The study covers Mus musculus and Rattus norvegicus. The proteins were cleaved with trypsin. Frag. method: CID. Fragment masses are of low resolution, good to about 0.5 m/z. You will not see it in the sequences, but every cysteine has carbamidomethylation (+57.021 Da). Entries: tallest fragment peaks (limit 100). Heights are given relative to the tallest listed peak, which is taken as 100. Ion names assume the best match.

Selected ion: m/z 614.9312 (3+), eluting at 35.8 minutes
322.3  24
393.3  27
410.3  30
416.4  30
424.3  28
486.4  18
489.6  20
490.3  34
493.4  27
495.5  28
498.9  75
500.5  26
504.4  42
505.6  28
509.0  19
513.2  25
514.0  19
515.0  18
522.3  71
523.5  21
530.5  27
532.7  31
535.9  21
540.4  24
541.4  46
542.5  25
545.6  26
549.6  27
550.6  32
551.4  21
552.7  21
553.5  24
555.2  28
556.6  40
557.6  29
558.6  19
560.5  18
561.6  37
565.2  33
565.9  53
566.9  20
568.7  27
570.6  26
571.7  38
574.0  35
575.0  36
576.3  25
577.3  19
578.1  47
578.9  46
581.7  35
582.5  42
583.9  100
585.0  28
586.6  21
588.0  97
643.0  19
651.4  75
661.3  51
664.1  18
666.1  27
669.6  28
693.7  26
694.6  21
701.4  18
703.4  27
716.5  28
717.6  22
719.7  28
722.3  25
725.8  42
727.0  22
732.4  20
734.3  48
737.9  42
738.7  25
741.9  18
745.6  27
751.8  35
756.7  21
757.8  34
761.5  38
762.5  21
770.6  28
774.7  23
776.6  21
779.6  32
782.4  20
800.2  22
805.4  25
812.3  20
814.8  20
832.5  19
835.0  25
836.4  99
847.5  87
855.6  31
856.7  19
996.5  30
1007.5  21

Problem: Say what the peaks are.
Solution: y2 322.3, y3 393.3, y4 522.3, y5 651.4, y6 779.6, y7 836.4, y8 996.5, y8(2+) 498.9, y13(2+) 770.6, b4 490.3, b6 734.3, b7 847.5, b7(2+) 424.3, b8 1007.5, b8(2+) 504.4, b9(2+) 532.7, b11(2+) 661.3, b12(2+) 725.8, b13(2+) 761.5, b14(2+) 835.0, y4+i 523.5

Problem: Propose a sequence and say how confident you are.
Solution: M[Oxidation]REGDELCGQEEAFR, near certain, 99%

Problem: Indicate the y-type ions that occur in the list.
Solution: y2, y3, y4, y5, y6, y7, y8 and y13.

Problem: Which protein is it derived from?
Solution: Nitric oxide synthase 1 (Nos1, Q9Z0J4, Mus musculus), residues 914 to 928 (not unique: other genes encoding it, 2).